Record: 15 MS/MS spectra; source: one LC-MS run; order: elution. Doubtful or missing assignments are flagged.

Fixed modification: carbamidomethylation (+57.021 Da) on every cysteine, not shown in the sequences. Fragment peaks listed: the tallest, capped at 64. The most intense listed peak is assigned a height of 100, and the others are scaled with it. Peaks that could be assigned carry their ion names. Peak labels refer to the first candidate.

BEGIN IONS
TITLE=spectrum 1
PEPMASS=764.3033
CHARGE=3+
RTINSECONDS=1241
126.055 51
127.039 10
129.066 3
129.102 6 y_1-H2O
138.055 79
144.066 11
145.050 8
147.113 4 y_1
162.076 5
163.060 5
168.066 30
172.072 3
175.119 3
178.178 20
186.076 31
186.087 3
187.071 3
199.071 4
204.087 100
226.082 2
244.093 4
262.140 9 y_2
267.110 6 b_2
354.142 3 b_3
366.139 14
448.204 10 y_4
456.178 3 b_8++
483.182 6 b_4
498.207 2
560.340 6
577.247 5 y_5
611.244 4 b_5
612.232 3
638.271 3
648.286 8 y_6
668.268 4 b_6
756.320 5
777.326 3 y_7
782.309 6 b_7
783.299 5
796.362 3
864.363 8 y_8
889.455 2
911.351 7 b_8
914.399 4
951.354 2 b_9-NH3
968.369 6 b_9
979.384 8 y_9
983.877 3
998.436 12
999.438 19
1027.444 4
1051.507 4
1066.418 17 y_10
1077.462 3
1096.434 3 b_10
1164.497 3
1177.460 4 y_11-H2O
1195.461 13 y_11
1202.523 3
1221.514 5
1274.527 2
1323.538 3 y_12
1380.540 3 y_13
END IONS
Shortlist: {"HQ(deam)SEQGNQ(deam)GQESDSEAEGEDK": "moderate", "HQ(deam)SEQGN(deam)QGQESDSEAEGEDK": "very weak"}
These differ only in where the modification sits.

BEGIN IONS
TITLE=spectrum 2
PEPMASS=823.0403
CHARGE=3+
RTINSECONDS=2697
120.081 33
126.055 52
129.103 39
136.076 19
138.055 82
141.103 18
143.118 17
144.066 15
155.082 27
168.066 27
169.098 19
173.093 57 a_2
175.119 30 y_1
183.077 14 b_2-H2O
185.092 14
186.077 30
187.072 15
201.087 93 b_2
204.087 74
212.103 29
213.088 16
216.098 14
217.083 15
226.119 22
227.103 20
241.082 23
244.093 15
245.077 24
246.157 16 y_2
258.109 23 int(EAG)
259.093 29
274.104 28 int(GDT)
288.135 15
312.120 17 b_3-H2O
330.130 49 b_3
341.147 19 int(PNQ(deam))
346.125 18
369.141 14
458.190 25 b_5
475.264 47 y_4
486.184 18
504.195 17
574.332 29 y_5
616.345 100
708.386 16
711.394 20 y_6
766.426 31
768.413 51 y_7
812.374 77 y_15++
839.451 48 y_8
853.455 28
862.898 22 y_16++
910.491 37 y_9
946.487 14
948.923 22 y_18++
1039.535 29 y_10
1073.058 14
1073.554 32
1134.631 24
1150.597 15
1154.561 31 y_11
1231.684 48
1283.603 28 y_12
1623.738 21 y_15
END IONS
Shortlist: {"AEEAGIGDTPNQ(deam)EDQ(deam)AAGHVTQAR": "weak", "AEEAGIGDTPN(deam)QEDQ(deam)AAGHVTQAR": "weak"}
These differ only in where the modification sits.

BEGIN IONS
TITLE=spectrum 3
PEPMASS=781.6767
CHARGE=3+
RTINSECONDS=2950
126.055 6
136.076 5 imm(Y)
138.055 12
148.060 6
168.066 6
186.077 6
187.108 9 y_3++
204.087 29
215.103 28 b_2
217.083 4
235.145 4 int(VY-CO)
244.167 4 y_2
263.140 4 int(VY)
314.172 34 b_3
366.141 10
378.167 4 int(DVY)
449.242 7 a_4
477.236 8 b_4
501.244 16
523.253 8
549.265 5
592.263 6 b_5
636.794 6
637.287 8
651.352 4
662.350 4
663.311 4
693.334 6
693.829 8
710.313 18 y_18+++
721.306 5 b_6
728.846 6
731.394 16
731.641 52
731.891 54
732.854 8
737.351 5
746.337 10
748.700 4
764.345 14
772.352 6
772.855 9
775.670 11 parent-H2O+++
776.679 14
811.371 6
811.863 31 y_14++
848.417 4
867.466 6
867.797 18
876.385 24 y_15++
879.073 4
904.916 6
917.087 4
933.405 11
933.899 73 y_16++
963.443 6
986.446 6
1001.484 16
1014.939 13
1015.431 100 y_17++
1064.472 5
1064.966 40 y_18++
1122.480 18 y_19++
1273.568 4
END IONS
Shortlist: {"VDVYDEGSYTCSVQ(deam)TQHEPK": "weak", "VDVYDEGSYTCSVQTQ(deam)HEPK": "weak"}
These differ only in where the modification sits.

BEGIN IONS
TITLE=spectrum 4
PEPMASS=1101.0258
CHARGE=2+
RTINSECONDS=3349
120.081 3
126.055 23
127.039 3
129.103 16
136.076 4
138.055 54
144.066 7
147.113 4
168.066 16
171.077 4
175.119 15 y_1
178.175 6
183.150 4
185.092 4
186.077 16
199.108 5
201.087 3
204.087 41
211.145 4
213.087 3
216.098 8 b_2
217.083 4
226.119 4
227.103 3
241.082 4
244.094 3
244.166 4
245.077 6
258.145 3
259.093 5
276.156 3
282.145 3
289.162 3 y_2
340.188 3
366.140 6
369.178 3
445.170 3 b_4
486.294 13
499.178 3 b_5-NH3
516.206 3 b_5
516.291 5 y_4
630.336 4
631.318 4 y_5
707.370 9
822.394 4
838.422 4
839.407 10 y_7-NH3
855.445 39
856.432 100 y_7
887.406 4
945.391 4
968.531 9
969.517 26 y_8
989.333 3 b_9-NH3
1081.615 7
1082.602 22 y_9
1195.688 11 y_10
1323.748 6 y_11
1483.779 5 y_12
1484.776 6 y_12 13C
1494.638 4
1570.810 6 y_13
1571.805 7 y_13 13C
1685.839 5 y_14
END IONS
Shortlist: {"NTNDAN(deam)SCQIIIPQN(deam)QVNR": "weak", "NTNDAN(deam)SCQIIIPQ(deam)NQVNR": "weak"}
These differ only in where the modification sits.

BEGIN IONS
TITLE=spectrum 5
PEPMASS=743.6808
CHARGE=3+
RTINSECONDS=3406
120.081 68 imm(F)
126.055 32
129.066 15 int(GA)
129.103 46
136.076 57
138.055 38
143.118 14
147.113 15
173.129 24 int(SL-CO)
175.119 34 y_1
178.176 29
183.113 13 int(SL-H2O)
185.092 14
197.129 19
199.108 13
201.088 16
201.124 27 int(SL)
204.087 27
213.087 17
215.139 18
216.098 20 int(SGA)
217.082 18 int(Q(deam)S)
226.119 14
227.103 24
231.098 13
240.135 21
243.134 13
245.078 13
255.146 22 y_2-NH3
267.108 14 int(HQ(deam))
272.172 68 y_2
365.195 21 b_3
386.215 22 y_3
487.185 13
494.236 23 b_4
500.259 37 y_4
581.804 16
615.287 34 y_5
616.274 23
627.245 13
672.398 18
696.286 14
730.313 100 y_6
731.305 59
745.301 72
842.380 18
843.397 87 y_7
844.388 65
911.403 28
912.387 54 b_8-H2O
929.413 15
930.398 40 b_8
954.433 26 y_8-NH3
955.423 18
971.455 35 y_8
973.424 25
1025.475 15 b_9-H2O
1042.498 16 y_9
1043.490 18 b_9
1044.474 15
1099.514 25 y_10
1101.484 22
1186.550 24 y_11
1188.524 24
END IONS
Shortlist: {"NLHQ(deam)SN(deam)FSLSGAQIDDNNPR": "strong", "N(deam)LHQSN(deam)FSLSGAQIDDNNPR": "very weak"}
These differ only in where the modification sits.

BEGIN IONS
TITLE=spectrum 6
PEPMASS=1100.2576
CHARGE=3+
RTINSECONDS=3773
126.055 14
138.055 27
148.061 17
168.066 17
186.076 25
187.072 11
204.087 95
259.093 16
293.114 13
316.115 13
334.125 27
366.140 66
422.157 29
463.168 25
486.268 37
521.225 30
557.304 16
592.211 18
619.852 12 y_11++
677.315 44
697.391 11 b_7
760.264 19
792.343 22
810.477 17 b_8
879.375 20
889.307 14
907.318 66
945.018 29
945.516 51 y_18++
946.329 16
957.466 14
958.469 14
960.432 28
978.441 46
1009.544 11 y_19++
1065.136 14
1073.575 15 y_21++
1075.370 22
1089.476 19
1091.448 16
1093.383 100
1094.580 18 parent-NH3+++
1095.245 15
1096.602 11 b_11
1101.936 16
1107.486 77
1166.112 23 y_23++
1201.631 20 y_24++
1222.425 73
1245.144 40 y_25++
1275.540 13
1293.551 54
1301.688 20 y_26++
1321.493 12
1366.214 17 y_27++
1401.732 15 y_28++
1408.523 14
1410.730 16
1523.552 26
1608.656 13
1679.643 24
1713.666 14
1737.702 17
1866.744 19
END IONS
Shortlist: {"ILAAQAQ(deam)LSAQGGAQPSVEAPAPPRPTATQ(deam)LTR": "strong"}

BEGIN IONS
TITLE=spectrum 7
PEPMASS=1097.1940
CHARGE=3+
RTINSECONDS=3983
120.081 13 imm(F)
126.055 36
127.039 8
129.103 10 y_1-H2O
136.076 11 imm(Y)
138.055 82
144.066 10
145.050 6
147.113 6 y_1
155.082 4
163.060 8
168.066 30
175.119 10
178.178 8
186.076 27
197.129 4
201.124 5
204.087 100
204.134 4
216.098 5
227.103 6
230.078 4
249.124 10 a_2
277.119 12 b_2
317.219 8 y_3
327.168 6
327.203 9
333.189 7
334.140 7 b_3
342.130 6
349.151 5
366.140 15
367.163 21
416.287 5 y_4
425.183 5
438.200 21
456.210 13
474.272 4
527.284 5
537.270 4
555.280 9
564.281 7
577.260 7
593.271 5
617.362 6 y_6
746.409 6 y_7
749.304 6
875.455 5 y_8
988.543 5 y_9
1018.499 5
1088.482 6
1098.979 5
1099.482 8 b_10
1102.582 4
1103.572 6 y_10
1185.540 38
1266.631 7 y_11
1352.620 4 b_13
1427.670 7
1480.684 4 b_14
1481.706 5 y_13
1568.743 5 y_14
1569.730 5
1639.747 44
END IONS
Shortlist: {"FEGEPATHTQ(deam)PGVQLQSNTYDLQ(deam)ESNVGLK": "strong"}

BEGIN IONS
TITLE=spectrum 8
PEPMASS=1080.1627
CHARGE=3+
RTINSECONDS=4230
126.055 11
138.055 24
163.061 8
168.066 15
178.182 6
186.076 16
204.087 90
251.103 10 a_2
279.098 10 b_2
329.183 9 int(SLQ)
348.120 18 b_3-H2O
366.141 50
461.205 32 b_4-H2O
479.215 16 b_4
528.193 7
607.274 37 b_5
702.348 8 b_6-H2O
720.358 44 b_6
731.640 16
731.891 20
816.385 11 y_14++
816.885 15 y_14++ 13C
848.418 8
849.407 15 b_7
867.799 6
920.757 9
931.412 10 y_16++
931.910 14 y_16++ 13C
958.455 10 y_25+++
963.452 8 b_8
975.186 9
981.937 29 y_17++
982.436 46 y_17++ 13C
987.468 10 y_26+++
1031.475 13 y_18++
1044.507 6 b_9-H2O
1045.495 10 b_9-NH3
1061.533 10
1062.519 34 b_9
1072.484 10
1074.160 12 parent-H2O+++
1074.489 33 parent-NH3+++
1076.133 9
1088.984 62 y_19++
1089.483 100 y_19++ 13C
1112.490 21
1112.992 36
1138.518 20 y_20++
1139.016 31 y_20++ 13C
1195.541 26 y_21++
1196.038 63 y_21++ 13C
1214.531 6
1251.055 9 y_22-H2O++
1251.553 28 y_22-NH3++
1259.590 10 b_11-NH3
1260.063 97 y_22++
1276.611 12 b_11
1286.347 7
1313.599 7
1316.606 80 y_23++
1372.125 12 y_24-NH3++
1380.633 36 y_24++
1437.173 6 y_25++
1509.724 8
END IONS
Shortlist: {"DYSLQIQ(deam)NVDVTDDGPYTCSVQTQHTPR": "weak", "DYSLQIQN(deam)VDVTDDGPYTCSVQTQHTPR": "weak"}
These differ only in where the modification sits.

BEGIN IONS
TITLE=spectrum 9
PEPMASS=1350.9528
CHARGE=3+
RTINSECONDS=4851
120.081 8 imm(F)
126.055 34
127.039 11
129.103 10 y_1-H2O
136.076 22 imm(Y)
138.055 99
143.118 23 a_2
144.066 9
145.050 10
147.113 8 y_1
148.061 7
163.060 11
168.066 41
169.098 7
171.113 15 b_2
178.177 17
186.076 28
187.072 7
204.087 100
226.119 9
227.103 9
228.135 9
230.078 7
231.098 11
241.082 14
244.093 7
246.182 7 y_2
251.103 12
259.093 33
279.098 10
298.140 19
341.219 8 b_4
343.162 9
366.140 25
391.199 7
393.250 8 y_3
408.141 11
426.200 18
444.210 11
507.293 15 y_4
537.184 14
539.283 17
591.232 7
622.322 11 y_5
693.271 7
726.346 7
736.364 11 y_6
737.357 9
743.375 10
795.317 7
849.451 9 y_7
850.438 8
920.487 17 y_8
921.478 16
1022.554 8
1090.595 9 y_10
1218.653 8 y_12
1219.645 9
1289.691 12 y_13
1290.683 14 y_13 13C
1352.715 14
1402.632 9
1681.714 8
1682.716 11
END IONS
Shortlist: {"GILGYTEDQ(deam)VVSCDFNSNSHSSTFDAGAGIALNDNFVK": "very weak", "GILGYTEDQVVSCDFNSN(deam)SHSSTFDAGAGIALNDNFVK": "very weak", "GILGYTEDQVVSCDFN(deam)SNSHSSTFDAGAGIALNDNFVK": "very weak"}
These differ only in where the modification sits.

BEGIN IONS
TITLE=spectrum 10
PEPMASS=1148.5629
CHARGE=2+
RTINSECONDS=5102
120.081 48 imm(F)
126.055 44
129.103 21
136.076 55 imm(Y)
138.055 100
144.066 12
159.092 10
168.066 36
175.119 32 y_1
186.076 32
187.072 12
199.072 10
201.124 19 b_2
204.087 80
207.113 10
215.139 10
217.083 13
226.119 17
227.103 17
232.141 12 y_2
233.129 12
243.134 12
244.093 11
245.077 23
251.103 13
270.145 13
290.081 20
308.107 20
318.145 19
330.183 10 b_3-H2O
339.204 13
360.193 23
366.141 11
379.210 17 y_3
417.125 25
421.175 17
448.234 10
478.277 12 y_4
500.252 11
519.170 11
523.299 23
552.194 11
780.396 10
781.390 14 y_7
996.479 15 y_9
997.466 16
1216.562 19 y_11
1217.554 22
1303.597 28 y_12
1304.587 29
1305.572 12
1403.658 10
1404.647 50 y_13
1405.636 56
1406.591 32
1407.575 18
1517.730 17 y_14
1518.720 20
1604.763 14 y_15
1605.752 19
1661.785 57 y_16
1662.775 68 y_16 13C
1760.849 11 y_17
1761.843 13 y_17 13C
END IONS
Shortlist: {"LSFTSVGSITSGYSQSSQ(deam)VFGR": "moderate", "LSFTSVGSITSGYSQ(deam)SSQVFGR": "very weak"}
These differ only in where the modification sits.

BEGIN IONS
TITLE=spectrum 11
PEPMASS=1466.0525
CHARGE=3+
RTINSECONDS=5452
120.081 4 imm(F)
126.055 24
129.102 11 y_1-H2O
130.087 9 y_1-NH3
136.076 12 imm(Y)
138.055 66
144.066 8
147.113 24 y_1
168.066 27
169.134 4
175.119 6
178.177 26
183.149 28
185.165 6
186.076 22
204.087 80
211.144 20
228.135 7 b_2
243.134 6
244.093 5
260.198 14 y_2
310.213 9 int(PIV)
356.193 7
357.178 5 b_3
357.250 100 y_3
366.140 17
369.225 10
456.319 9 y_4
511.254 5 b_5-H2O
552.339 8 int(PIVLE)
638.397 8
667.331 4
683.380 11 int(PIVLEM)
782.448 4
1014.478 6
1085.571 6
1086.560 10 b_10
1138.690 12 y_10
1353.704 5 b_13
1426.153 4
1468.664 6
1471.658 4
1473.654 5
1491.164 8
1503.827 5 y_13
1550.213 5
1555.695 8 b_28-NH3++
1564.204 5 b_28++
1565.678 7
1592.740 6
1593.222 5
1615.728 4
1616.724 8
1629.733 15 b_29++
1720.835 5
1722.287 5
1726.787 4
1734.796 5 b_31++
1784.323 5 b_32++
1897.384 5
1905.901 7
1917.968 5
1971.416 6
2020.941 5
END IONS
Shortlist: {"LNQ(deam)ATVTSNRPGLFYGQCSEICGSNHSFMPIVLEMVPLK": "weak", "LNQATVTSN(deam)RPGLFYGQCSEICGSNHSFMPIVLEMVPLK": "very weak", "LNQATVTSNRPGLFYGQ(deam)CSEICGSNHSFMPIVLEMVPLK": "very weak", "LN(deam)QATVTSNRPGLFYGQCSEICGSNHSFMPIVLEMVPLK": "very weak"}
These differ only in where the modification sits.

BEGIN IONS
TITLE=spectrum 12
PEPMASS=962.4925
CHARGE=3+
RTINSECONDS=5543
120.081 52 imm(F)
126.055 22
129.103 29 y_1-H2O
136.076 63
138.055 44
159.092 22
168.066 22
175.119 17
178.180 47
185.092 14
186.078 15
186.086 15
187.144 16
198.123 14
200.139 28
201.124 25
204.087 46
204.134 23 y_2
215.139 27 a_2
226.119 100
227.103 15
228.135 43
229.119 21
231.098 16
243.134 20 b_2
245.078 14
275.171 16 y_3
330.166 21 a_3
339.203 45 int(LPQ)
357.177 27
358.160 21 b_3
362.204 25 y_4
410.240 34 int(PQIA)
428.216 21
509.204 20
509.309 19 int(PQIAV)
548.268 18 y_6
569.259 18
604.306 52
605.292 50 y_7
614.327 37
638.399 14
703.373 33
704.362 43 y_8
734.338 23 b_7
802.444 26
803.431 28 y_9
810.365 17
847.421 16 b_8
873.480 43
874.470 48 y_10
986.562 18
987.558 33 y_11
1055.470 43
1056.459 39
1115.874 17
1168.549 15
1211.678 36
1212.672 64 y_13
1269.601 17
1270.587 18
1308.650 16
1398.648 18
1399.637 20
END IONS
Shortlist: {"LQ(deam)DAFSAIGQNADLDLPQIAVVGGQ(deam)SAGK": "weak", "LQ(deam)DAFSAIGQ(deam)NADLDLPQIAVVGGQSAGK": "very weak", "LQ(deam)DAFSAIGQN(deam)ADLDLPQIAVVGGQSAGK": "very weak", "LQ(deam)DAFSAIGQNADLDLPQ(deam)IAVVGGQSAGK": "very weak"}
These differ only in where the modification sits.

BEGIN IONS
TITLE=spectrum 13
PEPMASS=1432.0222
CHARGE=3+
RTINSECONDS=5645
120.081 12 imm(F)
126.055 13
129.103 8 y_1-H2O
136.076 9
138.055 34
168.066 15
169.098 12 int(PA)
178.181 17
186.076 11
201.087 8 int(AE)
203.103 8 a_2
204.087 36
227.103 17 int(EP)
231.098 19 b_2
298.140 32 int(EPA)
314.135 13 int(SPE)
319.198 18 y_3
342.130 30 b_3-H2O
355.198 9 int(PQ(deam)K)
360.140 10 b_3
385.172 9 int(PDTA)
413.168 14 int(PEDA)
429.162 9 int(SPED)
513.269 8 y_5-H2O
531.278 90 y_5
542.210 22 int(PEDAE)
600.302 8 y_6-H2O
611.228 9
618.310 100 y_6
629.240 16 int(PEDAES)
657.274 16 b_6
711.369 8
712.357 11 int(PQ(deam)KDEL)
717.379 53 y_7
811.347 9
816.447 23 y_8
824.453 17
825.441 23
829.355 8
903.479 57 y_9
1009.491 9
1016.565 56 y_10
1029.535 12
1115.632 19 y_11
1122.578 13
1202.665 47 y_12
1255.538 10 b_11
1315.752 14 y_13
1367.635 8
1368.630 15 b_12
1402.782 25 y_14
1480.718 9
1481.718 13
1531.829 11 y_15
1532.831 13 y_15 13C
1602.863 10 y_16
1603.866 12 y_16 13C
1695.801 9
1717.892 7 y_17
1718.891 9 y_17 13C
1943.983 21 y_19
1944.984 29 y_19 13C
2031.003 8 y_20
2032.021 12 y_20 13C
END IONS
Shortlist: {"TQ(deam)EPAEPQ(deam)KDELLGFTDQSFSPEDAESLSVLSVVSPDTAK": "moderate", "TQ(deam)EPAEPQKDELLGFTDQSFSPEDAESLSVLSVVSPDTAK at M+1": "very weak", "TQ(deam)EPAEPQKDELLGFTDQ(deam)SFSPEDAESLSVLSVVSPDTAK": "very weak"}

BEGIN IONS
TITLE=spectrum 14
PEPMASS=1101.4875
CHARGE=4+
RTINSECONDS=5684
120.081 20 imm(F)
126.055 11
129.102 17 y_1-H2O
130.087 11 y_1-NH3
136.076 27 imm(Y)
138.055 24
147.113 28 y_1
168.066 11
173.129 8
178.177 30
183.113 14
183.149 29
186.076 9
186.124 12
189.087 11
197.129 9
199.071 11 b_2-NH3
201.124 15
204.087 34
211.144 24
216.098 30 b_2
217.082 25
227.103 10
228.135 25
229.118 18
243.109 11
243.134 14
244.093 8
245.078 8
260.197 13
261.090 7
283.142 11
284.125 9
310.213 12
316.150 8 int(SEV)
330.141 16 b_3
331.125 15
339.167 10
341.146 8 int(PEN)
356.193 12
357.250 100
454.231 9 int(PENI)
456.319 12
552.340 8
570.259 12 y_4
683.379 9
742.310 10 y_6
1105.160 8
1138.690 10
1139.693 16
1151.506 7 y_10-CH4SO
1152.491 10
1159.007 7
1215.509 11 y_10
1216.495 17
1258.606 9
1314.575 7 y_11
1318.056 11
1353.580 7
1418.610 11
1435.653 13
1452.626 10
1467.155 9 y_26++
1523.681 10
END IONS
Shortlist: {"SQNVSMESEVYDTPENIVHGSGSQ(deam)LFDHVAECLGDFM(ox)EK": "very weak", "SQNVSMESEVYDTPEN(deam)IVHGSGSQLFDHVAECLGDFM(ox)EK": "very weak", "SQNVSMESEVYDTPENIVHGSGSQLFDHVAECLGDFM(ox)EK at M+1": "very weak"}

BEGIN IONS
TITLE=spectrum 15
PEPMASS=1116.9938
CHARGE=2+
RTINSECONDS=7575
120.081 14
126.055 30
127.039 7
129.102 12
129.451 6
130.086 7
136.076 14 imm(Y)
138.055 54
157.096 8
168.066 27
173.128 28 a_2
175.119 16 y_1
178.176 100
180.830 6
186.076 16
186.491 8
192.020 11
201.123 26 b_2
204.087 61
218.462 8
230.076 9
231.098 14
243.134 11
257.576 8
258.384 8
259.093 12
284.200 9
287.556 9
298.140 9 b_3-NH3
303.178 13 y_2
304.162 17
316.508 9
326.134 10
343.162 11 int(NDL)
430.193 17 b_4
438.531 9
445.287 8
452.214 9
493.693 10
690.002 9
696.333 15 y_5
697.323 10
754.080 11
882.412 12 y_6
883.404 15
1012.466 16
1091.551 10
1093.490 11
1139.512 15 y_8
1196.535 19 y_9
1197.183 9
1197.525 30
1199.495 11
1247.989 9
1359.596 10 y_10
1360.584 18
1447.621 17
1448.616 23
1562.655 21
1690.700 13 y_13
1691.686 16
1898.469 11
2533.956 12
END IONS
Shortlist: {"TVNDLEDSYGQQ(deam)WTYEQR": "weak", "TVNDLEDSYGQ(deam)QWTYEQR": "very weak", "TVNDLEDSYGQQWTYEQ(deam)R": "very weak"}
These differ only in where the modification sits.

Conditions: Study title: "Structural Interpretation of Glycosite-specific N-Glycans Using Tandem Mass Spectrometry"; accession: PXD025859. The sample: organism: Mus musculus; material: brain; treatment: sialidase. Digested with trypsin. The mass spectrometer used was Orbitrap Fusion Lumos, with HCD as the fragmentation method.